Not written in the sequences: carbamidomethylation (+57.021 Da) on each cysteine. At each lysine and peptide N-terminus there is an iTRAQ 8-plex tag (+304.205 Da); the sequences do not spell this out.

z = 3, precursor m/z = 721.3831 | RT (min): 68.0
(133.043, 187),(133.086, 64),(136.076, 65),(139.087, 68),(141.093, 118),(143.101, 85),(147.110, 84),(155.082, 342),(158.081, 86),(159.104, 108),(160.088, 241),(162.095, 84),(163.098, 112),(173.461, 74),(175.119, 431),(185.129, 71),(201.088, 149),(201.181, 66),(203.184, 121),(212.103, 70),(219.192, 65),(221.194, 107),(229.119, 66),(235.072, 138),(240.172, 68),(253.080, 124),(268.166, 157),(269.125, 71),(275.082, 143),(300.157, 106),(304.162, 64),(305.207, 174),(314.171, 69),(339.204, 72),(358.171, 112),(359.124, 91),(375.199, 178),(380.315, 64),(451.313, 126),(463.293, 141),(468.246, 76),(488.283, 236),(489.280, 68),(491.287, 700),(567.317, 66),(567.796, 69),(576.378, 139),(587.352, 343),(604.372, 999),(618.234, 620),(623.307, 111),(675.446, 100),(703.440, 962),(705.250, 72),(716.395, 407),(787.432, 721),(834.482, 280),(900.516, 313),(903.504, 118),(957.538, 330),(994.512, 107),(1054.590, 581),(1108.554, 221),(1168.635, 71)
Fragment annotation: 175.12 = y1 +R, 304.16 = y2 +E, 375.20 = y3 +A, 488.28 = y4 +I, 587.35 = y5 +V, 716.40 = y6 +E, 787.43 = y7 +A, 900.52 = y8 +L, 957.54 = y9 +G, 1054.59 = y10 +P, 1168.64 = y11 +N, 491.29 = b1 +W, 604.37 = b2 +L, 703.44 = b3 +V, 834.48 = b4 +M, 994.51 = b5 +C, 1108.55 = b6 +N, 358.17 = y3-NH3, 463.29 = a1, 576.38 = a2, 675.45 = a3, 155.08 = internal PG, 185.13 = internal LA, 201.09 = internal AE, 212.10 = internal NP, 229.12 = internal EV, 268.17 = internal PGL, 269.13 = internal NPG, 275.08 = internal CN, 300.16 = internal AEV, 314.17 = internal LAE, 339.20 = internal PGLA, 468.25 = internal PGLAE, 567.32 = internal PGLAEV, 133.04 = immonium C(cam)
Best hit: WLVMCNPGLAEVIAER [99%]
Mods: only the fixed ones | Elemental formula: C89[13C]7H156N25[15N]O26S2 | Monoisotopic mass: 2161.1331 Da | Mass error: -2.6 ppm | Observed mass: 2161.127 Da

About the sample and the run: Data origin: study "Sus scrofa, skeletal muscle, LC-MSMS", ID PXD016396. Origin (species): Sus scrofa domesticus. Recorded for this sample: run type: fraction series; strain: Duroc x Landrace x Large White crossbred; material: longissimus dorsi skeletal muscle; multiplexed diets: control (1.31% lysine), lysine deficiency (0.83% lysine), lysine rescue, pooled reference; fraction: 10. Peptides were produced with trypsin as the protease. Instrument: Orbitrap Fusion; fragmentation: HCD.